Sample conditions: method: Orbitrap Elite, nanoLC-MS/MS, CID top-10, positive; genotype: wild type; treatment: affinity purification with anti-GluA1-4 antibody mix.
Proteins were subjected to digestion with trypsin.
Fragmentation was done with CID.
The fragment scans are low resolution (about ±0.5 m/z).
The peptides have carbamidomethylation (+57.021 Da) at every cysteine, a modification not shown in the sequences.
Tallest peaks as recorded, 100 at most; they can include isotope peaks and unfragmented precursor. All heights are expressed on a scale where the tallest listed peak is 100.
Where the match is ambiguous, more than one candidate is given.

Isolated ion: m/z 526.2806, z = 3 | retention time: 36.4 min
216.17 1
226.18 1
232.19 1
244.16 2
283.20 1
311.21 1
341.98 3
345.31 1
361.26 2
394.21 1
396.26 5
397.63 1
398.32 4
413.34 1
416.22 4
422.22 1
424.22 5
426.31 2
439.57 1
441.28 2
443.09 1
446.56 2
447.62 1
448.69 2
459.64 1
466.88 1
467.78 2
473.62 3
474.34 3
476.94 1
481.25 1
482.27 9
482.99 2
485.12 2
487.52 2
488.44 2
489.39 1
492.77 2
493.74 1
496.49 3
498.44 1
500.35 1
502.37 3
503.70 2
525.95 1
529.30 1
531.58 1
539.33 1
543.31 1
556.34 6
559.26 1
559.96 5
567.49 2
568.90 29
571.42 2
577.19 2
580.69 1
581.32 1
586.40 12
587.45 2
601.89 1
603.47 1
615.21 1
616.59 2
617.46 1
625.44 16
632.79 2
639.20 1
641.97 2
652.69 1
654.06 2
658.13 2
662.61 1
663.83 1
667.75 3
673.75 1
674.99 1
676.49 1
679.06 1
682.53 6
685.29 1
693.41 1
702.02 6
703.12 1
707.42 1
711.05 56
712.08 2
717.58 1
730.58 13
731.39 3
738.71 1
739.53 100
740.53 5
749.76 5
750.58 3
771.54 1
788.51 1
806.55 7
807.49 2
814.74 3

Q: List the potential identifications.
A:
  VGGNLDSKGYGIATPK [0.99]

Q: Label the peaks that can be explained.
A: 244.16 (y2) | 416.22 (y4) | 586.40 (y6) | 806.55 (y8) | 467.78 (y9^2) | 568.90 (y11^2) | 682.53 (y13^2) | 711.05 (y14^2) | 739.53 (y15^2) | 556.34 (b6) | 496.49 (b10^2) | 398.32 (y4-H2O) | 730.58 (y15-H2O^2) | 625.44 (y12^2 or b7-H2O) | 587.45 (y6 M+1) | 807.49 (y8 M+1)

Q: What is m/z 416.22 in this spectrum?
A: m/z 416.22 is labelled y4, which refers to the last 4 residues (ATPK), charge 1+.

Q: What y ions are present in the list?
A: y2, y4, y6, y8, y9, y11, y13, y14 and y15.

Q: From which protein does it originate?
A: Glutamate receptor 2 (Gria2, P23819, Mus musculus), residues 744 to 759; it is shared, with other genes numbering 5.